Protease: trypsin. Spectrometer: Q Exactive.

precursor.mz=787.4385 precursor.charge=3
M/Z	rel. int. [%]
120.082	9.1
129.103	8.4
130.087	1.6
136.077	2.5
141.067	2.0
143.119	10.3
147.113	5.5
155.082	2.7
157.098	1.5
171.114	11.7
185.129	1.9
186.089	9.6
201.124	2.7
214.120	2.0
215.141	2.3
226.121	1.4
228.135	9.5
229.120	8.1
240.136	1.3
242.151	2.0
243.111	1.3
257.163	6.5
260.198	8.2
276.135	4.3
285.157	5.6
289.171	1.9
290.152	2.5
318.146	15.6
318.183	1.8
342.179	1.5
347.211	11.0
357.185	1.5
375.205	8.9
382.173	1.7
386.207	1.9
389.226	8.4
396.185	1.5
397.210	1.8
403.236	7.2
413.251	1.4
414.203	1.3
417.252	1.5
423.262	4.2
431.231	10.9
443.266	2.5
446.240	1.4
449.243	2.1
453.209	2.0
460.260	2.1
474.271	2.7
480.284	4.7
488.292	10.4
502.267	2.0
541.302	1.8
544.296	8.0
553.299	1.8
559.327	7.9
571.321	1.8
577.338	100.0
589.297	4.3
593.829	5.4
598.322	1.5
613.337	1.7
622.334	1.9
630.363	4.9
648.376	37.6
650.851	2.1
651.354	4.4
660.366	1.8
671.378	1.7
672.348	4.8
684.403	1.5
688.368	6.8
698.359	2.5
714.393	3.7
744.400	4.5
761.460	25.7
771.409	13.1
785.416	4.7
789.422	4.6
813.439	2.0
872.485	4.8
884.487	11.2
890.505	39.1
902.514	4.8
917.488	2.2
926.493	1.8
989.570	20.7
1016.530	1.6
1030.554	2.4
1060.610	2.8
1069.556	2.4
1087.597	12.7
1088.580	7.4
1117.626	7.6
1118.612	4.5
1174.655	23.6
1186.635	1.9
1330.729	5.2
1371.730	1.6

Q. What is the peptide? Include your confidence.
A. VAGFIAETIQGVGGAVELAPGYLK (very high, 99%)

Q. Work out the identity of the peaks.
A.
147.113,y1
260.198,y2
423.262,y3
480.284,y4
577.338,y5
289.171,y5++
648.376,y6
761.460,y7
890.505,y8
989.570,y9
1060.610,y10
1117.626,y11
1174.655,y12
1330.729,y14
171.114,b2
228.135,b3
375.205,b4
488.292,b5
559.327,b6
688.368,b7
789.422,b8
902.514,b9
1030.554,b10
1087.597,b11
1371.730,b15
129.103,y1-H2O
130.087,y1-NH3
872.485,y8-H2O
771.409,b8-H2O
884.487,b9-H2O
143.119,a2
347.211,a4
155.082,internal-PG
157.098,internal-GV
185.129,internal-IA
186.089,internal-QG
201.124,internal-VE-CO
214.120,internal-GVG
215.141,internal-TI
226.121,internal-APG
229.120,internal-VE
242.151,internal-IQ
276.135,internal-AGF
285.157,internal-QGV
318.146,internal-PGY
318.183,internal-GFI
342.179,internal-QGVG
431.231,internal-PGYL
120.082,F immonium
136.077,Y immonium